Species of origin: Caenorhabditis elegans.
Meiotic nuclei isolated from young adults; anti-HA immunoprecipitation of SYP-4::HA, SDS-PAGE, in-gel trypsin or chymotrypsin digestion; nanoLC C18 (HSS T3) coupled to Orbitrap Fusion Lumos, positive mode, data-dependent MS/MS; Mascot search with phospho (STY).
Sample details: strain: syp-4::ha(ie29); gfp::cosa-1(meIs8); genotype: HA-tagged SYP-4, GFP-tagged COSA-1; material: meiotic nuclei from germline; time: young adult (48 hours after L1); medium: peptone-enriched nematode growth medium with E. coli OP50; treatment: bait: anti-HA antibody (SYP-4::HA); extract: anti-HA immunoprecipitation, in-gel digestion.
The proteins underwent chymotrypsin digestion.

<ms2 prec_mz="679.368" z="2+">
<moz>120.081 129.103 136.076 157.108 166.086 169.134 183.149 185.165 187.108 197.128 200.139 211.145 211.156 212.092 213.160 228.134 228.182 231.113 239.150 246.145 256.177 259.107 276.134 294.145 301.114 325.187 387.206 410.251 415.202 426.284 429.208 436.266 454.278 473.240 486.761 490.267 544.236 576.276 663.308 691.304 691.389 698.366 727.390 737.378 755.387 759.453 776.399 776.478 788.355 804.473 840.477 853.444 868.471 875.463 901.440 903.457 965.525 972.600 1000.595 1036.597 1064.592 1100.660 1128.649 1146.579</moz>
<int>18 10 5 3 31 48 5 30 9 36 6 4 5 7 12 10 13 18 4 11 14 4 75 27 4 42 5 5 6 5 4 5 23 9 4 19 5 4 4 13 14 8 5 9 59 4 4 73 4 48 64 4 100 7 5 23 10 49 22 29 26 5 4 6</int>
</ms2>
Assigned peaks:
166.09: y1 +F
294.15: y2 +Q
490.27: y4 +PV
256.18: b2 +RV
454.28: b4 +PT
698.37: b6 +PM(+15.99)
755.39: b7 +G
868.47: b8 +L
965.53: b9 +P
1064.59: b10 +V
276.13: y2-H2O
473.24: y4-NH3
239.15: b2-NH3
436.27: b4-H2O
691.39: b7-CH4SO
737.38: b7-H2O
804.47: b8-CH4SO
1000.60: b10-CH4SO
1128.65: b11-CH4SO
228.18: a2
426.28: a4
727.39: a7
840.48: a8
1036.60: a10
325.19: PVQ internal
415.20: PM(+15.99)GL internal
120.08: imm. F
Proposed peptide: RVPTPM(+15.99)GLPVQF (confidence 99%)
Chemical formula: C62H100N16O16S
Bonds covered: 8 of 11
Source protein: Vitellogenin-6 (vit-6, P18948)
Position in protein: 862-873
Species: Caenorhabditis elegans
Neutral mass: 1356.721 Da